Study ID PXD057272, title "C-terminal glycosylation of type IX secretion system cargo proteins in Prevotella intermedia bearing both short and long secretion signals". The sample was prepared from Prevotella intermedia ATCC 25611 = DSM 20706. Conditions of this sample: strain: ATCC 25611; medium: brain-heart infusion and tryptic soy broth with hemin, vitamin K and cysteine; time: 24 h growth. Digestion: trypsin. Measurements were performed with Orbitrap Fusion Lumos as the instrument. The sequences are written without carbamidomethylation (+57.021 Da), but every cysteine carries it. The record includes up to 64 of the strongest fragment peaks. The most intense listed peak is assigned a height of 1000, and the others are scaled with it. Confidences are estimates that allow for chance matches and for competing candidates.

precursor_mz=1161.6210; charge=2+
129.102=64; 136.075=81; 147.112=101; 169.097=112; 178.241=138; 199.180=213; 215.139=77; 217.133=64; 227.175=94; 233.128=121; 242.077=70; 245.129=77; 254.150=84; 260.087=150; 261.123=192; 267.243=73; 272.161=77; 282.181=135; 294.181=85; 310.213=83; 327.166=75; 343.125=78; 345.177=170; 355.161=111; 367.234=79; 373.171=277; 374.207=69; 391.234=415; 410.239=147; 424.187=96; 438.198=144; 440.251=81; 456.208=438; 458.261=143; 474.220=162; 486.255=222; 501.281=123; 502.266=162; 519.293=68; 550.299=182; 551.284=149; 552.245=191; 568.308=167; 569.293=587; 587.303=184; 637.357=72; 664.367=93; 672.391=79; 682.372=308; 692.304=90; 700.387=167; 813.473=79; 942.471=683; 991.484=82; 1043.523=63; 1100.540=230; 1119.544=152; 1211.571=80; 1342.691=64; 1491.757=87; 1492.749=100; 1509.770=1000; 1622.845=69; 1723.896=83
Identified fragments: 147.112 [y1]; 294.181 [y2]; 391.234 [y3]; 519.293 [y4]; 942.471 [y7]; 1043.523 [y8]; 1100.540 [y9]; 1509.770 [y13]; 1622.845 [y14]; 1723.896 [y15]; 227.175 [b2]; 486.255 [b5]; 700.387 [b7]; 813.473 [b8]; 129.102 [y1-H2O]; 374.207 [y3-NH3]; 501.281 [y4-H2O]; 502.266 [y4-NH3]; 1211.571 [y10-NH3]; 1491.757 [y13-H2O]; 1492.749 [y13-NH3]; 682.372 [b7-H2O]; 199.180 [a2]; 458.261 [a5]; 672.391 [a7]; 169.097 [PA internal]; 215.139 [LT internal]; 217.133 [PF-CO internal]; 233.128 [PY-CO internal]; 242.077 [N(deam)SG-H2O internal]; 245.129 [PF internal]; 254.150 [GLT-H2O internal]; 260.087 [N(deam)SG internal]; 261.123 [PY internal]; 272.161 [GLT internal]; 282.181 [IPA internal]; 373.171 [IN(deam)SG internal]; 410.239 [PALQ internal]; 424.187 [PYY internal]; 552.245 [PYYQ internal]; 568.308 [PALQGT internal]; 136.075 [immonium Y]
Best candidate: IIN(deam)SGLTIPALQGTPYYQPFK
Estimated probability: 75%